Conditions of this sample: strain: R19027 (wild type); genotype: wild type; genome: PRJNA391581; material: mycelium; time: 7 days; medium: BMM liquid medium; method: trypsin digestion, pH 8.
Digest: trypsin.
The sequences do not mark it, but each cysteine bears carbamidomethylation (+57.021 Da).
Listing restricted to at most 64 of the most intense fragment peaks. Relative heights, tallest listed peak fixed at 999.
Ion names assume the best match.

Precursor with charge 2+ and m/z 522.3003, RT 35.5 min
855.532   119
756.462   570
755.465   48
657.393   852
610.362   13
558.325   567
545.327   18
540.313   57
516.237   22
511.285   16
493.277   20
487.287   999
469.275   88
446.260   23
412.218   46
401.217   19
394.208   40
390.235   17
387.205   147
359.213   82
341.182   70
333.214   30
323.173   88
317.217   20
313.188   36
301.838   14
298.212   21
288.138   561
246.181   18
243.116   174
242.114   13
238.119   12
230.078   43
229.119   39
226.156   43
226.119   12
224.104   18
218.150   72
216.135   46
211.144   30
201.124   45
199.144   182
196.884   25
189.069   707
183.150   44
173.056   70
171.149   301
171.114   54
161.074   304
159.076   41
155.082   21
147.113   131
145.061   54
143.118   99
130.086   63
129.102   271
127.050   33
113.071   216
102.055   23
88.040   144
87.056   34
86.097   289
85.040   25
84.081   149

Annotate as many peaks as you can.
mz,ion
147.113,y1 +K
246.181,y2 +V
333.214,y3 +S
390.235,y4 +G
487.287,y5 +P
558.325,y6 +A
657.393,y7 +V
756.462,y8 +V
855.532,y9 +V
189.069,b2 +GM
288.138,b3 +V
387.205,b4 +V
129.102,y1-18
130.086,y1-17
469.275,y5-18
540.313,y6-18
161.074,a2
359.213,a4
127.050,GS-18 internal
143.118,VA-28 internal
145.061,GS internal
155.082,PG internal
171.114,VA internal
171.149,VV-28 internal
199.144,VV internal
224.104,PGS-18 internal
226.119,APG internal
242.114,PGS internal
298.212,VVV internal
341.182,PGSV internal
84.081,immonium K-17

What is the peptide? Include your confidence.
GMVVVAPGSVK, 0.99